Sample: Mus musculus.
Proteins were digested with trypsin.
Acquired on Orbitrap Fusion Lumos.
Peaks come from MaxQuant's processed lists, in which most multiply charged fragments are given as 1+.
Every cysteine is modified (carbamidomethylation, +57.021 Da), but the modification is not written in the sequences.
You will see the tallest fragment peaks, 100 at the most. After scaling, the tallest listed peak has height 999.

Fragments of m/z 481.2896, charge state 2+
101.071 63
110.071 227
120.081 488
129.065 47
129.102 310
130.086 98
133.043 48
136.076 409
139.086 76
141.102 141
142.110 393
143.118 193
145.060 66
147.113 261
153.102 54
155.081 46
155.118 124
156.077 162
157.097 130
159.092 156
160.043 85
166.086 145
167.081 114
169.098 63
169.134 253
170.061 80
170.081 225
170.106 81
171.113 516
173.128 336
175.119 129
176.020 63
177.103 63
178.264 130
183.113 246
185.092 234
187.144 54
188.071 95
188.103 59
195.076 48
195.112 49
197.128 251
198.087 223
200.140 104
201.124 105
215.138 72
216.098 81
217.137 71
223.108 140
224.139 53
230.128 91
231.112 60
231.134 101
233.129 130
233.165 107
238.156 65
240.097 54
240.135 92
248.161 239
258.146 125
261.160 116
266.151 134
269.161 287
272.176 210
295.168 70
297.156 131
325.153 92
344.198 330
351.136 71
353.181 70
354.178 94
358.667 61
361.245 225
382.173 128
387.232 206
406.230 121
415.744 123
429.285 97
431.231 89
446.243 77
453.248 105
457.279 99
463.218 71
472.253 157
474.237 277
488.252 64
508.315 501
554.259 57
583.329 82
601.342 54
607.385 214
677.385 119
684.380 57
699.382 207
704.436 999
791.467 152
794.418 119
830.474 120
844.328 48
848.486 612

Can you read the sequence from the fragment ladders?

For precursor m/z 481.2896 and charge 2+: neutral mass 960.565 Da.

Reading the y ions from the C-terminus, with water plus a proton (19.018) as the start:
y1 147.113: +128.095 = K
y2 248.161: +101.048 = T
y3 361.245: +113.084 = L/I
y4 508.315: +147.070 = F
y5 607.385: +99.070 = V
y6 704.436: +97.051 = P
y7 791.467: +87.031 = S
y8 848.486: +57.019 = G
MH+ minus the last y ion: 113.09 = L/I

Starting from a proton (1.007), the b series reads from the N-terminus:
b2 171.113: +170.106 = a gap consistent with A + V, or G + L/I
b3 258.146: +87.033 = S
b? 601.342: +343.196 = a gap of unknown composition
From: last b ion; to: whole peptide (MH+ - H2O); difference: 342.22 = a gap of unknown composition

The match is LGSPVFLTK (calculated mass 960.564 Da). The steps do not tell L from I, so the letters chosen there are not shown by the ladders.

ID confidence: 0.99
Interpreted peaks: 147.113 = y1+ +K | 248.161 = y2+ +T | 361.245 = y3+ +L | 508.315 = y4+ +F | 607.385 = y5+ +V | 704.436 = y6+ +P | 791.467 = y7+ +S | 848.486 = y8+ +G | 171.113 = b2+ +LG | 258.146 = b3+ +S | 601.342 = b6+ +PVF | 129.102 = y1-H2O+ | 130.086 = y1-NH3+ | 231.134 = y2-NH3+ | 387.232 = y7-H2O++ | 830.474 = y8-H2O+ | 415.744 = y8-H2O++ | 153.102 = b2-H2O+ | 240.135 = b3-H2O+ | 583.329 = b6-H2O+ | 143.118 = a2+ | 344.198 = PVF internal | 431.231 = SPVF internal | 457.279 = PVFL internal | 120.081 = imm(F)